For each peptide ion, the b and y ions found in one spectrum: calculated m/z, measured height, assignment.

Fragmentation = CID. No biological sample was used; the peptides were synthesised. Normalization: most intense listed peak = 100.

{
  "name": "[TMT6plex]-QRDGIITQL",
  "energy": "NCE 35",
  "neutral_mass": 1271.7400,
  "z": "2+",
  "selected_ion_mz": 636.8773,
  "mz_array": [260.16, 343.69, 358.23, 361.21, 400.23, 456.78, 458.27, 474.29, 507.30, 514.33, 571.33, 629.36, 686.38, 799.46, 912.55, 915.53, 1013.59, 1141.65],
  "intensity_array": [3, 4, 3, 6, 7, 19, 2, 1, 11, 5, 100, 46, 1, 10, 21, 4, 9, 1],
  "label": ["y2", "b4++", "b1", "y3", "b5++", "b6++", "y8++", "y4", "b7++", "b2", "b8++", "b3", "b4", "b5", "b6", "y8", "b7", "b8"]
}

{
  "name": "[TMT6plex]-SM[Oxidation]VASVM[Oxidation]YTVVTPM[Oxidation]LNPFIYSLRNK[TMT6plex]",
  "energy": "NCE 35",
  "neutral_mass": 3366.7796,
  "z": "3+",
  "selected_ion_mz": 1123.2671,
  "mz_array": [683.91, 820.44, 919.51, 967.48, 970.04, 1009.60, 1019.57, 1069.11, 1274.68, 1366.80, 1367.73, 1429.73, 1480.85, 1530.77, 1774.86, 1838.02],
  "intensity_array": [25, 50, 100, 25, 75, 25, 50, 50, 25, 75, 50, 50, 25, 50, 25, 50],
  "label": ["y9++", "b6", "y13++", "b7", "y14++", "y6", "y15++", "y16++", "y19++", "y9", "y21++", "b11", "y10", "b12", "b14", "y13"]
}

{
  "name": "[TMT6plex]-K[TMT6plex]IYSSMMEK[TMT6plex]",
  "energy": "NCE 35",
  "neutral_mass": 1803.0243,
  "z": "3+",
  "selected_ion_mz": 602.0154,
  "mz_array": [188.64, 294.22, 350.76, 376.28, 432.29, 471.24, 475.81, 505.32, 519.32, 552.77, 584.84, 587.43, 636.36, 650.36, 700.51, 714.89, 767.40, 854.43, 863.58, 941.46, 950.61, 1037.64, 1104.53, 1168.68, 1217.61, 1299.72, 1428.76],
  "intensity_array": [3, 25, 39, 75, 72, 6, 39, 100, 69, 6, 94, 39, 81, 50, 19, 50, 31, 28, 6, 39, 6, 8, 17, 6, 8, 3, 3],
  "label": ["y1++", "b1++", "b2++", "y1", "b3++", "y6++", "b4++", "y2", "b5++", "y7++", "b6++", "b1", "y3", "b7++", "b2", "b8++", "y4", "y5", "b3", "y6", "b4", "b5", "y7", "b6", "y8", "b7", "b8"]
}

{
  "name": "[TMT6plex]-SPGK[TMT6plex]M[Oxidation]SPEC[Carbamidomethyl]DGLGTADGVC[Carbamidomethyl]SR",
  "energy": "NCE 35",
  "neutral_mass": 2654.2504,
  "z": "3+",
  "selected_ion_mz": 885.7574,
  "mz_array": [317.20, 422.18, 578.27, 644.85, 693.30, 782.38, 810.89, 865.38, 867.43, 922.40, 1039.50, 1092.51, 1093.00, 1117.55, 1170.04, 1367.57],
  "intensity_array": [8, 17, 100, 17, 8, 83, 8, 8, 25, 17, 92, 75, 33, 8, 25, 8],
  "label": ["b1", "y3", "y5", "b8++", "y6", "b10++", "b11++", "y8", "b12++", "y9", "b16++", "y11", "y18++", "b18++", "y20++", "y13"]
}

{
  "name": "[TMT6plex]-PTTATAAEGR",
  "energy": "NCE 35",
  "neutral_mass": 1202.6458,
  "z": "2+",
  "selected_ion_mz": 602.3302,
  "mz_array": [175.12, 232.14, 327.22, 361.18, 388.70, 428.27, 432.22, 503.26, 529.32, 675.34, 701.40, 772.44, 776.39, 843.48, 877.44, 972.52, 1029.54],
  "intensity_array": [3, 54, 1, 2, 1, 10, 4, 9, 15, 17, 18, 29, 17, 36, 13, 100, 22],
  "label": ["y1", "y2", "b1", "y3", "y8++", "b2", "y4", "y5", "b3", "y7", "b5", "b6", "y8", "b7", "y9", "b8", "b9"]
}

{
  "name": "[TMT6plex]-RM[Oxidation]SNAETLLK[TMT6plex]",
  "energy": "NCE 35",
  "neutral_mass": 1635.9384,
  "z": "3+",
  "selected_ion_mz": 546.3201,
  "mz_array": [193.64, 245.18, 267.16, 301.73, 367.69, 376.28, 386.27, 403.21, 467.73, 489.36, 509.31, 518.26, 552.83, 574.80, 602.44, 631.34, 703.49, 805.42, 832.53, 903.57, 934.46, 1017.61, 1035.51, 1104.65],
  "intensity_array": [1, 1, 1, 1, 6, 70, 4, 6, 26, 100, 11, 15, 6, 48, 35, 27, 48, 1, 8, 4, 4, 2, 2, 2],
  "label": ["b1++", "y2++", "b2++", "y3++", "b4++", "y1", "b1", "b5++", "b6++", "y2", "y7++", "b7++", "y8++", "b8++", "y3", "b9++", "y4", "b5", "y5", "y6", "b6", "y7", "b7", "y8"]
}

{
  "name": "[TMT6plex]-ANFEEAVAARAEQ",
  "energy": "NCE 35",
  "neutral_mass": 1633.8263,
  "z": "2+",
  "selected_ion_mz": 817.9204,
  "mz_array": [301.21, 415.25, 472.74, 503.26, 562.32, 574.29, 645.33, 680.36, 691.36, 744.40, 820.40, 891.44, 944.48, 990.51, 1061.55, 1073.52, 1132.58, 1220.59, 1334.63, 1359.72, 1488.76],
  "intensity_array": [8, 13, 2, 4, 12, 6, 51, 13, 34, 100, 9, 34, 28, 33, 19, 15, 10, 10, 18, 1, 2],
  "label": ["b1", "b2", "y9++", "y4", "b3", "y5", "y6", "b11++", "b4", "y7", "b5", "b6", "y9", "b7", "b8", "y10", "b9", "y11", "y12", "b11", "b12"]
}

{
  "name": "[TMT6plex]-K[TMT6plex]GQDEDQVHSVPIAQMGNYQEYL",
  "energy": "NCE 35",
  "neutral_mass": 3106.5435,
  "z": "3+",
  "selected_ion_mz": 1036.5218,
  "mz_array": [444.27, 552.27, 566.31, 587.43, 630.34, 644.45, 679.87, 715.33, 748.40, 772.51, 791.91, 829.37, 841.45, 875.42, 886.39, 887.54, 889.98, 924.95, 946.52, 982.04, 988.98, 1016.58, 1017.43, 1046.49, 1111.59, 1131.60, 1140.10, 1145.49, 1197.12, 1216.53, 1259.66, 1261.07, 1278.65, 1342.68, 1358.73, 1407.20, 1426.67, 1525.74, 1612.77, 1681.89, 1749.83],
  "intensity_array": [14, 2, 28, 5, 19, 2, 32, 4, 54, 2, 54, 4, 100, 7, 11, 18, 21, 5, 51, 32, 4, 5, 9, 23, 35, 14, 9, 5, 25, 9, 11, 5, 33, 14, 11, 14, 51, 4, 2, 7, 4],
  "label": ["b4++", "y4", "b6++", "b1", "b7++", "b2", "b8++", "y5", "b9++", "b3", "b10++", "y6", "b11++", "y15++", "y7", "b4", "b12++", "y16++", "b13++", "b14++", "y17++", "b5", "y8", "y18++", "b16++", "b6", "b17++", "y9", "b18++", "y10", "b7", "y22++", "b19++", "b20++", "b8", "b21++", "y12", "y13", "y14", "b11", "y15"]
}

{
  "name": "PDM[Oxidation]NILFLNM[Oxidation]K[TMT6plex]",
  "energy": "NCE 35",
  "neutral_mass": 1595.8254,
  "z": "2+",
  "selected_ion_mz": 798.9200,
  "mz_array": [360.12, 376.28, 474.17, 505.80, 523.31, 587.25, 619.36, 637.35, 692.88, 700.33, 750.44, 847.40, 897.51, 960.49, 1010.59, 1074.53, 1123.67, 1221.56, 1237.72, 1384.75],
  "intensity_array": [9, 25, 14, 7, 25, 39, 9, 61, 7, 25, 66, 16, 93, 20, 100, 7, 9, 7, 9, 5],
  "label": ["b3", "y1", "b4", "y6++", "y2", "b5", "y8++", "y3", "y9++", "b6", "y4", "b7", "y5", "b8", "y6", "b9", "y7", "b10", "y8", "y9"]
}

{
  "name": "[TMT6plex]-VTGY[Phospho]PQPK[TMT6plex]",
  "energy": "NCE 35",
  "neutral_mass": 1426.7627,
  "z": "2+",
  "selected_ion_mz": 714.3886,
  "mz_array": [329.24, 376.28, 430.29, 471.24, 473.33, 487.31, 550.27, 601.39, 698.44, 730.34, 827.39, 941.47, 955.45, 998.49, 1052.50, 1099.54],
  "intensity_array": [36, 19, 22, 2, 100, 17, 4, 4, 85, 52, 2, 9, 55, 27, 10, 48],
  "label": ["b1", "y1", "b2", "y5++", "y2", "b3", "y7++", "y3", "y4", "b4", "b5", "y5", "b6", "y6", "b7", "y7"]
}

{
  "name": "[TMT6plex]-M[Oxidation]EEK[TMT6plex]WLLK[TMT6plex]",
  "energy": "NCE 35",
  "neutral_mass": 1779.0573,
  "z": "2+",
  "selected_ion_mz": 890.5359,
  "mz_array": [376.28, 377.21, 489.36, 506.25, 573.39, 589.82, 602.44, 635.29, 637.92, 646.36, 702.44, 788.52, 992.55, 1145.78, 1178.63, 1274.82, 1291.71, 1403.87, 1404.80],
  "intensity_array": [100, 18, 61, 12, 57, 11, 40, 21, 60, 16, 79, 50, 22, 51, 24, 29, 42, 29, 84],
  "label": ["y1", "b1", "y2", "b2", "y5++", "b5++", "y3", "b3", "y6++", "b6++", "y7++", "y4", "b4", "y5", "b5", "y6", "b6", "y7", "b7"]
}

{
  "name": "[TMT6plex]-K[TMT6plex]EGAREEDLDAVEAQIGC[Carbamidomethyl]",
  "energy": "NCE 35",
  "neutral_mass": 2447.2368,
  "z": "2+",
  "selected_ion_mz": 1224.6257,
  "mz_array": [548.25, 587.43, 716.47, 743.92, 773.49, 801.43, 802.86, 836.95, 838.38, 844.53, 847.40, 886.48, 951.00, 986.52, 1000.63, 1050.55, 1075.51, 1107.09, 1129.67, 1135.61, 1258.72, 1373.74, 1486.83, 1601.85, 1604.72, 1672.89, 1675.76, 1732.78, 1771.96, 1861.82, 1901.00, 1972.04],
  "intensity_array": [1, 6, 9, 4, 1, 71, 3, 14, 1, 3, 3, 18, 44, 27, 3, 100, 3, 37, 5, 19, 7, 43, 4, 42, 1, 4, 1, 7, 6, 3, 5, 2],
  "label": ["y5", "b1", "b2", "b9++", "b3", "b10++", "y14++", "b11++", "y15++", "b4", "y8", "b12++", "b13++", "b14++", "b5", "b15++", "y10", "b16++", "b6", "b17++", "b7", "b8", "b9", "b10", "y14", "b11", "y15", "y16", "b12", "y17", "b13", "b14"]
}

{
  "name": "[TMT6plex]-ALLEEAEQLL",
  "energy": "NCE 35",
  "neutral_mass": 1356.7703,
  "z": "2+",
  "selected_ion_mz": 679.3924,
  "mz_array": [245.19, 373.24, 502.29, 527.38, 656.42, 785.46, 856.50, 985.54, 1113.60],
  "intensity_array": [23, 8, 8, 8, 38, 23, 38, 31, 100],
  "label": ["y2", "y3", "y4", "b3", "b4", "b5", "b6", "b7", "b8"]
}

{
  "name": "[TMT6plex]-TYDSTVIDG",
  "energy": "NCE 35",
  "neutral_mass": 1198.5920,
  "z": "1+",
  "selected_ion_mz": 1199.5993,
  "mz_array": [494.28, 609.31, 696.34, 797.39, 896.46, 1009.54, 1124.57],
  "intensity_array": [3, 33, 7, 21, 50, 51, 100],
  "label": ["b2", "b3", "b4", "b5", "b6", "b7", "b8"]
}